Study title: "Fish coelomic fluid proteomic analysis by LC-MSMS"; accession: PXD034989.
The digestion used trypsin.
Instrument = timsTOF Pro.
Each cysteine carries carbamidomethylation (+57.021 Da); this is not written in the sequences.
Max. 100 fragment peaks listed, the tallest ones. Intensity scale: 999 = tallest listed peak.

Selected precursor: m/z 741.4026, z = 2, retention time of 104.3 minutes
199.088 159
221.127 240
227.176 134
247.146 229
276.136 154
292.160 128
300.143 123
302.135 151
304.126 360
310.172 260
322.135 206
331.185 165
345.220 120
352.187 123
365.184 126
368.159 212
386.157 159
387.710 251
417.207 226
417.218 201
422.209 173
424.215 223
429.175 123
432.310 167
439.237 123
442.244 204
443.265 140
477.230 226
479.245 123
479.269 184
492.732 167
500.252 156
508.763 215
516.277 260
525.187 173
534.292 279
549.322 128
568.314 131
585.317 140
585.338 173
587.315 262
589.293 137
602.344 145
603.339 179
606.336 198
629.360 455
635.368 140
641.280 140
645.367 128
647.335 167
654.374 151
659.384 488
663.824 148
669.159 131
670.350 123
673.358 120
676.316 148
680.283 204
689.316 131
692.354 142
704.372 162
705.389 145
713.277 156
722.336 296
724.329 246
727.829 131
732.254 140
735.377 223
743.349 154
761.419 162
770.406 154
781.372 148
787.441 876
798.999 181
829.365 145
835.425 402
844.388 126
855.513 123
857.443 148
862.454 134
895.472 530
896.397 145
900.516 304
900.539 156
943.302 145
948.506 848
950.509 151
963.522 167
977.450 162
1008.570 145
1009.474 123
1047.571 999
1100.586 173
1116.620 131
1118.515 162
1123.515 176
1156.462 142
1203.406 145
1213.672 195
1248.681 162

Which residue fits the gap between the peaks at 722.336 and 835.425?
The gap equals 113.089 and corresponds to leucine or isoleucine (L/I), which has a residue mass of 113.084.

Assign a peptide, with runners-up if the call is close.
SFSLVIIDEISMK (99%)

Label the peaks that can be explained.
365.184 is y3 +SMK; 722.336 is y6 +DEI; 835.425 is y7 +I; 948.506 is y8 +I; 1047.571 is y9 +V; 322.135 is b3 +SFS; 534.292 is b5 +LV; 589.293 is y5-H2O; 304.126 is b3-H2O; 417.218 is b4-H2O; 516.277 is b5-H2O; 629.360 is b6-H2O

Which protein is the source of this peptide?
Immunoglobulin domain-containing protein (A0A8C1ZJ32, Cyprinus carpio), residues 74 to 86 (other genes whose proteins hold it: 8).

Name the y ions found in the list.
y3, y6, y7, y8 and y9.

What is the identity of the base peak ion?
Ion y9 is the peak at m/z 1047.571: the last 9 residues (VIIDEISMK), charge 1+.